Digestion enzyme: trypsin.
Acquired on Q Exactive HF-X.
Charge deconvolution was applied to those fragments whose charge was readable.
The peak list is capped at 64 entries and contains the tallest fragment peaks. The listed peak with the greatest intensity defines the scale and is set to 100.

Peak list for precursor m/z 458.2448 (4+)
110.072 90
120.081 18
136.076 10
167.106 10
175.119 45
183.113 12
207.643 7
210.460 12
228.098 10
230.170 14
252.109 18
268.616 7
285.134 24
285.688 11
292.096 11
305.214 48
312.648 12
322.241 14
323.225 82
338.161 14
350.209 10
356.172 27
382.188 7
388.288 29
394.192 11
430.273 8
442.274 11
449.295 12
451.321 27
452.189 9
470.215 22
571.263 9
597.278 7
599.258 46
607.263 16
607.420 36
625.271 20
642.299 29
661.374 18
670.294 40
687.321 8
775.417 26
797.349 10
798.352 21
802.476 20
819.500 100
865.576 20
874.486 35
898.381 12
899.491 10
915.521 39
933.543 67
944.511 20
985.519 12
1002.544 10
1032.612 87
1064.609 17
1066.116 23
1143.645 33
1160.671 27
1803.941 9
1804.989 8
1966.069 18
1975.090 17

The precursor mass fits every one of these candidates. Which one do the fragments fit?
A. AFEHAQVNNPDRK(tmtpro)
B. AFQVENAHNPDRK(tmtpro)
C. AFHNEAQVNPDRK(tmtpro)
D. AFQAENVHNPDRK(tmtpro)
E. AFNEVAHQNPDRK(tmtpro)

AFHNEAQVNPDRK(tmtpro), labeled C. Per candidate, the matched b and y ions number 4 for A, 4 for B, 11 for C, 4 for D and 4 for E.

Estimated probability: 99%
Explained peaks: 819.500 -> y4 | 110.072 -> imm. H | 1032.612 -> y6 | 933.543 -> y5 | 305.214 -> cleaved tag | 599.258 -> b5 | 670.294 -> b6 | 607.420 -> y2 | 1143.645 -> y7-17 | 642.299 -> a6 | 1160.671 -> y7 | 356.172 -> b3 | 451.321 -> y1 | 285.134 -> internal-FH | 470.215 -> b4 | 798.352 -> b7 | 802.476 -> y4-17 | 120.081 -> imm. F | 252.109 -> internal-HN | 338.161 -> b3-18 | 452.189 -> internal-HNEA | 571.263 -> a5